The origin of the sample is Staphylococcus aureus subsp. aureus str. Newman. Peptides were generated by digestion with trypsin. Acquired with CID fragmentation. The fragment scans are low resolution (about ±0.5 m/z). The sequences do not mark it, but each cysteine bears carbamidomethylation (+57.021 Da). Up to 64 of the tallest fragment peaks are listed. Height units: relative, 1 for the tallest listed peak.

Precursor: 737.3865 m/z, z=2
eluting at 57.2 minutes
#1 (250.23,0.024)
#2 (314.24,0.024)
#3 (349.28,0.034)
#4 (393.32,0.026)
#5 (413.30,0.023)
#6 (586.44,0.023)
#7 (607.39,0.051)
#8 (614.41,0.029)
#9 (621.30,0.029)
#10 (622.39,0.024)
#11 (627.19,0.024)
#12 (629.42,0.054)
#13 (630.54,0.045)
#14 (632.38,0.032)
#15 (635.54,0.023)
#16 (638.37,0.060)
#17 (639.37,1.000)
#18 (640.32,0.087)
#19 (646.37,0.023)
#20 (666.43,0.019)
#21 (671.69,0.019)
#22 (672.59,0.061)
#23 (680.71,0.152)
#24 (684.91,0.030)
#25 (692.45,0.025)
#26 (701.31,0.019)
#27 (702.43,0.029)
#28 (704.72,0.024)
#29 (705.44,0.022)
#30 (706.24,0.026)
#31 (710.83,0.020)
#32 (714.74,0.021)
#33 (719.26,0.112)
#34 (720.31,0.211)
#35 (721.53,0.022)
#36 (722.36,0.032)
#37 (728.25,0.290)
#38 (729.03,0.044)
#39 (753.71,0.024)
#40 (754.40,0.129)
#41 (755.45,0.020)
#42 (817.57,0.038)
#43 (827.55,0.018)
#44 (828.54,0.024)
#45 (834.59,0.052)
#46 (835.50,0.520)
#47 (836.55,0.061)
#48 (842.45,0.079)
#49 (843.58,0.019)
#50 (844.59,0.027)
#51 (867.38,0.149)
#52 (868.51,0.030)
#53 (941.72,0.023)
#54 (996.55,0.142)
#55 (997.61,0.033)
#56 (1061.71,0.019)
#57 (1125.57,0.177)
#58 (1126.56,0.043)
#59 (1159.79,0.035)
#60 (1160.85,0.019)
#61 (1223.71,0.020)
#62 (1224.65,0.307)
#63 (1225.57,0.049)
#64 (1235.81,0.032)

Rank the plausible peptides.
IK[Label:13C(6)15N(2)]VEELDPENNR[Label:13C(6)15N(4)]
Est. probability: 0.99
Runners-up: none found

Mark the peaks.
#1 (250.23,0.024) b2+
#2 (314.24,0.024) unknown
#3 (349.28,0.034) b3+
#4 (393.32,0.026) unknown
#5 (413.30,0.023) y3+
#6 (586.44,0.023) unknown
#7 (607.39,0.051) b5+
#8 (614.41,0.029) unknown
#9 (621.30,0.029) y5-H2O+
#10 (622.39,0.024) unknown
#11 (627.19,0.024) unknown
#12 (629.42,0.054) unknown
#13 (630.54,0.045) unknown
#14 (632.38,0.032) unknown
#15 (635.54,0.023) unknown
#16 (638.37,0.060) unknown
#17 (639.37,1.000) y5+
#18 (640.32,0.087) y5+ isotope
#19 (646.37,0.023) unknown
#20 (666.43,0.019) unknown
#21 (671.69,0.019) unknown
#22 (672.59,0.061) unknown
#23 (680.71,0.152) y11++
#24 (684.91,0.030) unknown
#25 (692.45,0.025) a6+
#26 (701.31,0.019) unknown
#27 (702.43,0.029) b6-H2O+
#28 (704.72,0.024) unknown
#29 (705.44,0.022) unknown
#30 (706.24,0.026) unknown
#31 (710.83,0.020) unknown
#32 (714.74,0.021) unknown
#33 (719.26,0.112) unknown
#34 (720.31,0.211) b6+
#35 (721.53,0.022) unknown
#36 (722.36,0.032) unknown
#37 (728.25,0.290) precursor-H2O++
#38 (729.03,0.044) unknown
#39 (753.71,0.024) unknown
#40 (754.40,0.129) y6+
#41 (755.45,0.020) y6+ isotope
#42 (817.57,0.038) b7-H2O+
#43 (827.55,0.018) unknown
#44 (828.54,0.024) unknown
#45 (834.59,0.052) unknown
#46 (835.50,0.520) b7+
#47 (836.55,0.061) b7+ isotope
#48 (842.45,0.079) unknown
#49 (843.58,0.019) unknown
#50 (844.59,0.027) unknown
#51 (867.38,0.149) y7+
#52 (868.51,0.030) y7+ isotope
#53 (941.72,0.023) unknown
#54 (996.55,0.142) y8+
#55 (997.61,0.033) y8+ isotope
#56 (1061.71,0.019) b9+
#57 (1125.57,0.177) y9+
#58 (1126.56,0.043) y9+ isotope
#59 (1159.79,0.035) unknown
#60 (1160.85,0.019) unknown
#61 (1223.71,0.020) unknown
#62 (1224.65,0.307) y10+
#63 (1225.57,0.049) y10+ isotope
#64 (1235.81,0.032) unknown

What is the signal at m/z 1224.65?
m/z 1224.65 represents y10+, namely the last 10 residues (VEELDPENNR), charge 1+.

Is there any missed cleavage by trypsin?
None present.

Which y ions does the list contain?
y3, y5, y6, y7, y8, y9, y10 and y11.

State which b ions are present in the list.
b2, b3, b5, b6, b7 and b9.